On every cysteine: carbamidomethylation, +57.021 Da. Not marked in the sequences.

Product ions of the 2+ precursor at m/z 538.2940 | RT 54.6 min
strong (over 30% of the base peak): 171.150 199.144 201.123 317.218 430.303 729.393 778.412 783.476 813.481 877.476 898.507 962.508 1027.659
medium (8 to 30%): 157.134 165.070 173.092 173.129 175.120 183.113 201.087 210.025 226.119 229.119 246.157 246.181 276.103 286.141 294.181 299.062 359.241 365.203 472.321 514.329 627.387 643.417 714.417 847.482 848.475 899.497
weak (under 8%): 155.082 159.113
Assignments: 246.181 = y2 +VK; 317.218 = y3 +A; 430.303 = y4 +L; 643.417 = y6 +NV; 847.482 = y8 +GM(ox); 962.508 = y9 +D; 229.119 = b2 +ID; 286.141 = b3 +G; 783.476 = y8-CH4SO; 898.507 = y9-CH4SO; 201.123 = a2
Likeliest peptide: IDGM(ox)NVLAVK (near certain)
Chemical formula: C46H82N12O15S | Calculated mass: 1074.5743 Da | Precursor mass error: -0.8 ppm | Intensity explained: 35% | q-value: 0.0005 | Order taken from the database: N5-V6, V9-K10

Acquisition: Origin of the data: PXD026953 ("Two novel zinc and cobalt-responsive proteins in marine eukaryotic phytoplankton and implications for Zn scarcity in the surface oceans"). Log-phase biomass pooled from duplicate cultures; SDS/HEPES lysis, DTT/iodoacetamide, magnetic bead (SP3-like) cleanup, overnight trypsin digestion; reverse-phase LC-MS/MS on a Q Exactive, technical triplicate injections, spectral counting. Sample conditions: organism: Thalassiosira pseudonana; strain: CCMP1335; material: whole cells; treatment: cobalt added (no zinc); time: log phase; medium: EDTA-buffered trace metal seawater medium. Protease used: trypsin. The instrument in this experiment was Q Exactive.